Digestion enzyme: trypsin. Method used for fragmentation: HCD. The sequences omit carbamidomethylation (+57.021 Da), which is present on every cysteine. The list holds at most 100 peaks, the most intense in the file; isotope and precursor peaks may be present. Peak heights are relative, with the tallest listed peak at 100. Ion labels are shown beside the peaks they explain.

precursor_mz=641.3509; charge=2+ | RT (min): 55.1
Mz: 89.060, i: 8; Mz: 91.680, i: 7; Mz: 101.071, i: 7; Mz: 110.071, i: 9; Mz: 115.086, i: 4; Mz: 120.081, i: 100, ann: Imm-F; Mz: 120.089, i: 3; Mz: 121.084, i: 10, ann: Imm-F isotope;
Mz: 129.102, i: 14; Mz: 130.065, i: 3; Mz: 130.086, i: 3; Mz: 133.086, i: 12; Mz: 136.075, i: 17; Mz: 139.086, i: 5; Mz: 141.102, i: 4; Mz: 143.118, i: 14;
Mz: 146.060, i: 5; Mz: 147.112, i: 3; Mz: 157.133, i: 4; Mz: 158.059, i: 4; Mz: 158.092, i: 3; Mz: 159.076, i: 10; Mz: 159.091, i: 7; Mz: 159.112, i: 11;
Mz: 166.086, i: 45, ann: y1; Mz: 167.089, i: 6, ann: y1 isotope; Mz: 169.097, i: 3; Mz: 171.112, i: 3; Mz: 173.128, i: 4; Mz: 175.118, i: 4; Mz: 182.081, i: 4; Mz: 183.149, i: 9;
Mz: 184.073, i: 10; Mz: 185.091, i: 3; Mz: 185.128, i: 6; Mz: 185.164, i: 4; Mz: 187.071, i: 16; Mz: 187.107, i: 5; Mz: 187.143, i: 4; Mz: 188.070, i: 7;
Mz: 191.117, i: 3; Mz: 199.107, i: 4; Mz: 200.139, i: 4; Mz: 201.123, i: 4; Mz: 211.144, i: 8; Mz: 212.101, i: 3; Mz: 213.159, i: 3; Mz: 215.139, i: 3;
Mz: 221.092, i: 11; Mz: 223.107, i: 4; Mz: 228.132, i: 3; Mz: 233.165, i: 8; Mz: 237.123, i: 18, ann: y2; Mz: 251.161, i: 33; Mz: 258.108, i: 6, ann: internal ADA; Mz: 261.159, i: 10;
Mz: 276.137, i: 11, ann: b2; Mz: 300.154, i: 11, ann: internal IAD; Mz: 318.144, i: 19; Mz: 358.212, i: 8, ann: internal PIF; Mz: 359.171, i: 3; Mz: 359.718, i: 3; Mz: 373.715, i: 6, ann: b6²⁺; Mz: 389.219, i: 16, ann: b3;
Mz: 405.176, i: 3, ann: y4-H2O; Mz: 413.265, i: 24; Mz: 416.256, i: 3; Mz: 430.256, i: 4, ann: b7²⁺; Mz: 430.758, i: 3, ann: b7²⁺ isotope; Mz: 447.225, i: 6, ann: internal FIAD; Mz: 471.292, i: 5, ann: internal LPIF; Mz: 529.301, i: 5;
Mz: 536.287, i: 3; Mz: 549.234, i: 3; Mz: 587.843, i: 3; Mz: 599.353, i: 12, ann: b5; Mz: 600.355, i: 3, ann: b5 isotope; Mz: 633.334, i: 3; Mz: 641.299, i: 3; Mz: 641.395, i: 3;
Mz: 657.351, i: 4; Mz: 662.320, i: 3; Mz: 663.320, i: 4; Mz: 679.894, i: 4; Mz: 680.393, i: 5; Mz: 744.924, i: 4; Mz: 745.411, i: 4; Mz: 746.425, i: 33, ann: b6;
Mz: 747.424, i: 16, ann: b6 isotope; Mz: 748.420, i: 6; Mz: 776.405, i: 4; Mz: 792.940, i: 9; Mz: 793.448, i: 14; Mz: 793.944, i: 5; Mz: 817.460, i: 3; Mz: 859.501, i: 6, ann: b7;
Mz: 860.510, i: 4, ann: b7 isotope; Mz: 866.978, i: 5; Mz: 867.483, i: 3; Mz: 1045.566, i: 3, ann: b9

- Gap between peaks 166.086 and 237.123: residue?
  A residue mass of 71.037, that of alanine (A), matches the observed gap of 71.037.

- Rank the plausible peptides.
  M[Oxidation]KLPIFIADAF (0.99)

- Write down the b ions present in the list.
  b2, b3, b5, b6, b7 and b9.

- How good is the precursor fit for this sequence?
  Since the calculated m/z is 641.3492, the error works out to +2.6 ppm.

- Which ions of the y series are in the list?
  y1 and y2.